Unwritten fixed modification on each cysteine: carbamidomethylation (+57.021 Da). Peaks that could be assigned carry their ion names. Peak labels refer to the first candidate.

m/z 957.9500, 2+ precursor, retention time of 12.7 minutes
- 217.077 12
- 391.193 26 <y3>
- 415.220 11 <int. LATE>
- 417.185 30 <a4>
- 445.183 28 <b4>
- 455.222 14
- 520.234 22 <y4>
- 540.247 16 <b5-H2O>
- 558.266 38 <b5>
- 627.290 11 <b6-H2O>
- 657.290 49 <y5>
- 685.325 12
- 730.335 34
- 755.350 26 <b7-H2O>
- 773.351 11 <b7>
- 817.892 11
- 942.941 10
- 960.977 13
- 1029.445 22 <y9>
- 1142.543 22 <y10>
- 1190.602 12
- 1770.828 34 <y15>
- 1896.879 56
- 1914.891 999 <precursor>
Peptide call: GSHYLSQLATEAHEESR (confidence 0.99)
PTMs: none | Molecular formula: C80H123N25O30 | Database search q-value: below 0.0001 | Protein match: Cysteine desulfurase (Amuc_0193, B2UM88) | Precursor neutral mass: 1913.885 Da | Order not shown by the fragments: G1-S2, H3-Y4, S6-Q7, A9-A12, E15-R17

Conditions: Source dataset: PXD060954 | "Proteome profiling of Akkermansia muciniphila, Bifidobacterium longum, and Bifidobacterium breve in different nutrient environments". Sample organism: Akkermansia muciniphila ATCC BAA-835. Experimental condition: strain: ATCC BAA-835; treatment: monoculture; medium: BHI base medium; material: cell pellet; time: 24 h. The proteins underwent trypsin digestion. Instrument for these spectra: timsTOF Pro.